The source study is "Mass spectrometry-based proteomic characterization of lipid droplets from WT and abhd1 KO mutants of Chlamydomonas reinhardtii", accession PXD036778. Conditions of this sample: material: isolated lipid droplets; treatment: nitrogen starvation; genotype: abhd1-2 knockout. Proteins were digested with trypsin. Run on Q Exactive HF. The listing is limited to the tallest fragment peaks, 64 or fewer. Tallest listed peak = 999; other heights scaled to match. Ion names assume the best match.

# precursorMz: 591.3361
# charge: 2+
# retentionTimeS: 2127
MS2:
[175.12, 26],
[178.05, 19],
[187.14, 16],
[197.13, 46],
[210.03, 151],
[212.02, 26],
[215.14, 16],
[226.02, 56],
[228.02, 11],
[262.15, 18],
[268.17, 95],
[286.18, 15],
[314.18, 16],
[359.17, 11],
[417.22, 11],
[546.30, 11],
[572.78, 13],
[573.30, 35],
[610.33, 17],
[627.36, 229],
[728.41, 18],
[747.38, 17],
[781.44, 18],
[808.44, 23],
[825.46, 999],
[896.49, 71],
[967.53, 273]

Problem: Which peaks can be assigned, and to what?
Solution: 175.12: y1, 187.14: a2, 197.13: b2-H2O, 215.14: b2, 268.17: b3-H2O, 286.18: b3, 314.18: y5²⁺, 417.22: y3, 610.33: y5-NH3, 627.36: y5, 728.41: y6, 808.44: y7-NH3, 825.46: y7, 896.49: y8, 967.53: y9

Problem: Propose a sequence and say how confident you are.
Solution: ITAAPTPINQR 99%

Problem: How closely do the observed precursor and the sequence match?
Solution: theoretical_mz=591.3355; error=+1.0 ppm.

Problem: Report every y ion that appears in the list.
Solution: y1, y3, y5, y6, y7, y8 and y9.

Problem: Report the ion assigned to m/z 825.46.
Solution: m/z 825.46, ion y7, the last 7 residues (PTPINQR), charge 1+.